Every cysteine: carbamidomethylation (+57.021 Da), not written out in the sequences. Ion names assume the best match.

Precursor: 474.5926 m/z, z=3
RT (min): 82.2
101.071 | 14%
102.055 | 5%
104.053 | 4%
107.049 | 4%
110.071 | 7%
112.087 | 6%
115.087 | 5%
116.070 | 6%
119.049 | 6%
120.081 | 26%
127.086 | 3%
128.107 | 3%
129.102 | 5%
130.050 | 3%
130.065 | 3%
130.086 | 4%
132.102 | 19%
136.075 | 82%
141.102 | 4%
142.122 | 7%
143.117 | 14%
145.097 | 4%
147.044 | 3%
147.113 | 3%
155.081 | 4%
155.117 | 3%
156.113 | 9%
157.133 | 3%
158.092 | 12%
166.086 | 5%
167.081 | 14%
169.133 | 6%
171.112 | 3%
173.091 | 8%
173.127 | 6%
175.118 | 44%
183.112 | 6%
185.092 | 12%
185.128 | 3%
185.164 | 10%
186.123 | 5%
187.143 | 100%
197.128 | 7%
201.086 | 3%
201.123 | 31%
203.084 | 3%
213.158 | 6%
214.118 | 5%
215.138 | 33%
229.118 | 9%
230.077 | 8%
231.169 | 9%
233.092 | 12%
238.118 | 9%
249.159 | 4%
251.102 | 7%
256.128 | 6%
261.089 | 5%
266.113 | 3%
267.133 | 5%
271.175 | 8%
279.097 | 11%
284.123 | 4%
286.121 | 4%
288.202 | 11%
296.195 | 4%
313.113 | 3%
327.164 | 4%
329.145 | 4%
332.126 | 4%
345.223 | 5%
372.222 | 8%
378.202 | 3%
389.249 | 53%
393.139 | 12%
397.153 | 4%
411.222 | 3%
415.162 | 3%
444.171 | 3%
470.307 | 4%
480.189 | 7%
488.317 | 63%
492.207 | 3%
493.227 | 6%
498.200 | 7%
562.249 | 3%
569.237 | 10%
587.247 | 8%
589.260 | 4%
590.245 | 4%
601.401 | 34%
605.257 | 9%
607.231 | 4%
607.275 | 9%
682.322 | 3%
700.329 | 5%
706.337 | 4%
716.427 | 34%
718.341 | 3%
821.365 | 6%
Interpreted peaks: 112.087 = immonium R-NH3, 136.075 = immonium Y, 158.092 = y1-NH3, 173.127 = VT-CO internal, 175.118 = y1, 183.112 = VT-H2O internal, 185.164 = IV-CO internal, 186.123 = y3-H2O²⁺, 187.143 = a2, 197.128 = b2-H2O, 201.123 = VT internal, 213.158 = IV internal, 214.118 = NV internal, 215.138 = b2, 229.118 = DI internal, 230.077 = DN internal, 251.102 = YD-CO internal, 271.175 = y2-NH3, 279.097 = YD internal, 288.202 = y2, 329.145 = DNV internal, 372.222 = y3-NH3, 378.202 = b3, 389.249 = y3, 393.139 = YDN internal, 444.171 = DNVD internal, 470.307 = y4-H2O, 488.317 = y4, 492.207 = YDNV internal, 493.227 = b4, 589.260 = b5-H2O, 590.245 = b5-NH3, 601.401 = y5, 607.275 = b5, 706.337 = b6, 716.427 = y6, 821.365 = b7
Proposed peptide: TLYDNVDIVTIR - 0.99
Modified residues: none; Formula: C63H104N16O21; Theoretical neutral mass: 1420.7562 Da; Backbone bonds with an ion: 10 of 11; Organism: Brugia malayi; Observed mass: 1420.756 Da; Stretches of unproven order: T1-L2

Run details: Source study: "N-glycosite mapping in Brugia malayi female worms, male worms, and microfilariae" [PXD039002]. In terms of species, the sample is from Brugia malayi. The sample: material: microfilariae; time: microfilariae; treatment: PNGase F deglycosylation in 18O water; extract: total tryptic peptides (no enrichment). Digest: trypsin. MS2 spectra: HCD, acquired on Q Exactive.